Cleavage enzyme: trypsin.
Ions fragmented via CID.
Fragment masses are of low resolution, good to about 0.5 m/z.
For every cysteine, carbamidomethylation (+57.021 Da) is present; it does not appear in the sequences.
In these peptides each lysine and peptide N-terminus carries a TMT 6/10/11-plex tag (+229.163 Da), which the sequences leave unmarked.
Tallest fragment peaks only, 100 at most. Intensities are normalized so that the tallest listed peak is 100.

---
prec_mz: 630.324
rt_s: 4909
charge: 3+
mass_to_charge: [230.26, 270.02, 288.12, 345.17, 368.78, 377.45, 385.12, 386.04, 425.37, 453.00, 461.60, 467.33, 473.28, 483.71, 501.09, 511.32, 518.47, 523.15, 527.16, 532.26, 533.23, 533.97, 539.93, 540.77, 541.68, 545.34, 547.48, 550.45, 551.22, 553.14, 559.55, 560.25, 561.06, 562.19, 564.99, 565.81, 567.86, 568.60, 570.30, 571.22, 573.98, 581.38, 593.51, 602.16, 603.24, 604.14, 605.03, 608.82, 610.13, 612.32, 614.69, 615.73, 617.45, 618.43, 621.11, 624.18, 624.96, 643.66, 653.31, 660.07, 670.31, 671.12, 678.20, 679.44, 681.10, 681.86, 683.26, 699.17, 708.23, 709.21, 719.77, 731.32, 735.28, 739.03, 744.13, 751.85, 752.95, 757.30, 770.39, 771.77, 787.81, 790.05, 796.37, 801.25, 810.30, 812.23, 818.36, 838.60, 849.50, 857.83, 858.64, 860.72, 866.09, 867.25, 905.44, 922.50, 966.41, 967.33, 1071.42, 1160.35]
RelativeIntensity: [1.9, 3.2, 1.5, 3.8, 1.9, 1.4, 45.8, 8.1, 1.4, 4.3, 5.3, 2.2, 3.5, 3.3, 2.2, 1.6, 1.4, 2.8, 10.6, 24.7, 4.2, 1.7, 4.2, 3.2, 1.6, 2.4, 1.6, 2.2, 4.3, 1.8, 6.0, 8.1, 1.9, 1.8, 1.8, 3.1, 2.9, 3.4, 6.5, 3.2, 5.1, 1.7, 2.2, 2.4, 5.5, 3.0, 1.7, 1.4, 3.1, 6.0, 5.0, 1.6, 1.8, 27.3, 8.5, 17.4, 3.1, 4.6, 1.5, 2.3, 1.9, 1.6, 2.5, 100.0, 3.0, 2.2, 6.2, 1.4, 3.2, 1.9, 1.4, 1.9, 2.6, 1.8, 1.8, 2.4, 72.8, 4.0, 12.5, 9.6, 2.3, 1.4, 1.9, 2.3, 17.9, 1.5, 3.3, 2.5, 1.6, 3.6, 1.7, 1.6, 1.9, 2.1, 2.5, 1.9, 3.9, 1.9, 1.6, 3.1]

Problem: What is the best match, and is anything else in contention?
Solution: DPPAADSTSSQAFPLR [99%]

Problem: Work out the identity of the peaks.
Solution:
679.44: b12^2+
752.95: b13^2+
385.12: y3
532.26: y4
624.18: precursor-18^3+
527.16: b9-18^2+
386.04: y3 M+1
603.24: y5
533.23: y4 M+1
966.41: b8-18
345.17: b1
818.36: y7
610.13: b4
905.44: y8
967.33: b8-18 M+1

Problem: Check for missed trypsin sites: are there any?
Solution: No missed cleavages.

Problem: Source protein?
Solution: Gag protein (Q6YIY0, Mus musculus), residues 201 to 216.

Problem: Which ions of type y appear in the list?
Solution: y3, y4, y5, y7 and y8.

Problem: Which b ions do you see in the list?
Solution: b1, b4, b12 and b13.